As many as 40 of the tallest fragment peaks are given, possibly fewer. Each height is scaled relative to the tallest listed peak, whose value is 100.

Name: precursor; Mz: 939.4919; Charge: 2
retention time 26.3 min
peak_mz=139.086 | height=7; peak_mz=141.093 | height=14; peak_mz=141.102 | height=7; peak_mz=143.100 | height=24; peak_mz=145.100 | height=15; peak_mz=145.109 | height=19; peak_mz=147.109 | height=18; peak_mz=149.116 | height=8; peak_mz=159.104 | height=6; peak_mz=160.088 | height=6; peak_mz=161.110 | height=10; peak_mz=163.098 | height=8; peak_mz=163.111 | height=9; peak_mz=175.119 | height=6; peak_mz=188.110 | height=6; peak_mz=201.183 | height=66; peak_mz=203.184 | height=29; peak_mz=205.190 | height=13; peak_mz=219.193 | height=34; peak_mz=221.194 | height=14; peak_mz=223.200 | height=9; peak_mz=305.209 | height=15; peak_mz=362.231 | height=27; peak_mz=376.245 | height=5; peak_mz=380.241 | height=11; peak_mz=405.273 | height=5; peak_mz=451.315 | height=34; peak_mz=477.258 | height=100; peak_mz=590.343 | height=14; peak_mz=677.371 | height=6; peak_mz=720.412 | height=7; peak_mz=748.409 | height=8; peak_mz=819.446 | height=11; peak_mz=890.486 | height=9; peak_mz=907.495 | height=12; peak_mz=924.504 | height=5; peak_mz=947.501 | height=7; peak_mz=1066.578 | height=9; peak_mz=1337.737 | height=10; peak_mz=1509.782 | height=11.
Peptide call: [iTRAQ8plex]-GN[Deamidated]LSAAAGFGM[Oxidation]EK[iTRAQ8plex]
P(correct): 0.99
Chemical formula: C67[13C]14H132N20[15N]2O26S
Error: -6.5 ppm
Matched intensity: 42%
Cleavages seen: 9 of 12
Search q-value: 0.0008
Source protein: Transketolase (MAE_61820, B0JKF0)
Protein positions: 373-385
Observed mass: 1876.969 Da
Interpreted peaks: 451.32 is y1+ +K[iTRAQ8plex], 362.23 is b1+ +[iTRAQ8plex]-G, 477.26 is b2+ +N[Deamidated], 590.34 is b3+ +L, 677.37 is b4+ +S, 748.41 is b5+ +A, 819.45 is b6+ +A, 890.49 is b7+ +A, 947.50 is b8+ +G, 924.50 is y6-CH4SO+, 1066.58 is y8-CH4SO+, 720.41 is a5+, 907.50 is p-CH4SO++, 305.21 is whole tag

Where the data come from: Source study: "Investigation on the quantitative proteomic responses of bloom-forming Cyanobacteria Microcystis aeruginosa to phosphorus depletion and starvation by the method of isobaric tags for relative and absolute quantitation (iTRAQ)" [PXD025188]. Origin (species): Microcystis aeruginosa. Experimental condition: strain: FACHB-905; material: cells; medium: BG-11 with varied phosphorus; time: 7 days; mixed conditions: phosphorus 5.4 mg/L (2 replicates), 0.054 mg/L (3 replicates), 0 mg/L (3 replicates); fraction: SCX fraction 5. Digestion of the proteins employed trypsin. Mass spectrometer: Q Exactive HF. Fragmentation method: HCD.